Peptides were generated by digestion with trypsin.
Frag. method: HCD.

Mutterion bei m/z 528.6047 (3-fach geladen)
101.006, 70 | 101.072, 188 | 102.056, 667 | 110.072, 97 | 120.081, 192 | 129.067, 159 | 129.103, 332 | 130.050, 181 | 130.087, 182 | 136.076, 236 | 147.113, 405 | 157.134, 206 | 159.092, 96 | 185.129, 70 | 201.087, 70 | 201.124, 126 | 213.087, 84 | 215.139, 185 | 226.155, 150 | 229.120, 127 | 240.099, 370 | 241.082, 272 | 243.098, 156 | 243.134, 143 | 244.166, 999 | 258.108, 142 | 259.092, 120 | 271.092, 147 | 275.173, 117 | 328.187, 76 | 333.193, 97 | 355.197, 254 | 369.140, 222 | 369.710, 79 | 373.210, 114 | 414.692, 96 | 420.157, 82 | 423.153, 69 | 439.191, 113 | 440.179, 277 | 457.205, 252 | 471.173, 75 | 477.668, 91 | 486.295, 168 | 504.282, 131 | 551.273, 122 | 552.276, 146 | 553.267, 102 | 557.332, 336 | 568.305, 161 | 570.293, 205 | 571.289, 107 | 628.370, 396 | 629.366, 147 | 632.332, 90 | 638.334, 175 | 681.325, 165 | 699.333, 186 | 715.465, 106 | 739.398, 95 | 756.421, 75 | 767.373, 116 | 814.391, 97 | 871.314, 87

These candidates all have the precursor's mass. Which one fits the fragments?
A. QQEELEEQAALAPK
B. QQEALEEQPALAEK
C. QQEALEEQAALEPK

Option C, QQEALEEQAALEPK. Matched b and y ions stand at 2 for A, 6 for B and 10 for C.

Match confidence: 0.99
Fragment annotation: 101.072 [a1], 102.056 [imm. E], 129.103 [y1-H2O], 130.087 [y1-NH3], 147.113 [y1], 157.134 [AL-CO internal], 185.129 [AL internal], 201.087 [EA internal], 215.139 [LE-CO internal], 226.155 [y2-H2O], 240.099 [b2-NH3], 241.082 [EE-H2O internal], 243.134 [LE internal], 244.166 [y2], 258.108 [QE internal], 259.092 [EE internal], 355.197 [y3-H2O], 369.140 [b3-NH3], 369.710 [y7-H2O++], 373.210 [y3], 439.191 [b4-H2O], 440.179 [b4-NH3], 457.205 [b4], 486.295 [y4], 552.276 [b5-H2O], 553.267 [b5-NH3], 557.332 [y5], 570.293 [b5], 628.370 [y6], 681.325 [b6-H2O], 699.333 [b6], 739.398 [y7-NH3], 756.421 [y7]